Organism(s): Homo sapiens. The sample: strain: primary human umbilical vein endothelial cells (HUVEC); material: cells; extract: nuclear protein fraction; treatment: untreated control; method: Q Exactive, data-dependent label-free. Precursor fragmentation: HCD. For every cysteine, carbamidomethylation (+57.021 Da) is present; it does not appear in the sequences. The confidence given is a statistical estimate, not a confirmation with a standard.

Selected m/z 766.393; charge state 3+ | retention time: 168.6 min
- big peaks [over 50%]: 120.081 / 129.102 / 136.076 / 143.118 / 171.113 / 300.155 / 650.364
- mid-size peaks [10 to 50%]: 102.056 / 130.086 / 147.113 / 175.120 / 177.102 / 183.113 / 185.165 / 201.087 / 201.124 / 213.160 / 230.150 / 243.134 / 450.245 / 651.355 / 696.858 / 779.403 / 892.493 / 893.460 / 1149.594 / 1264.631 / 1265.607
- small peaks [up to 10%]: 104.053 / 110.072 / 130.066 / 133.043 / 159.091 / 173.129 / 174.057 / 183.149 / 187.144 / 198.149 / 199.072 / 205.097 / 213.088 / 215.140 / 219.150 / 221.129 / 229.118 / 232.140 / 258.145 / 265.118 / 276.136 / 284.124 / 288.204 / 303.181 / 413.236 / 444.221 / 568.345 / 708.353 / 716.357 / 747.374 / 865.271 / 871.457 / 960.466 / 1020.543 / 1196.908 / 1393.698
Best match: VAEVLEYTKDEQLESLFQR (prob. 99%)
Modifications: none
Chemical formula: C102H161N25O35
Monoisotopic mass: 2296.1587 Da
Backbone bonds with an ion: 13 of 18
From protein: Eukaryotic translation initiation factor 2 subunit 1 (EIF2S1, P05198)
Position in protein: 115-133
Order taken from the database: V1-A2, V4-Y7, S15-L16
Matched peaks: 175.120 y1+ | 303.181 y2+ | 450.245 y3+ | 650.364 y5+ | 779.403 y6+ | 892.493 y7+ | 1020.543 y8+ | 1149.594 y9+ | 1264.631 y10+ | 696.858 y11++ | 747.374 y12++ | 171.113 b2+ | 300.155 b3+ | 143.118 a2+ | 173.129 internal SL-CO | 183.113 internal SL-H2O | 185.165 internal VL-CO | 201.087 internal AE | 201.124 internal SL | 213.160 internal VL | 215.140 internal LE-CO | 229.118 internal EV | 230.150 internal TK | 243.134 internal LE | 265.118 internal YT | 276.136 internal FQ | 102.056 immonium E | 120.081 immonium F | 136.076 immonium Y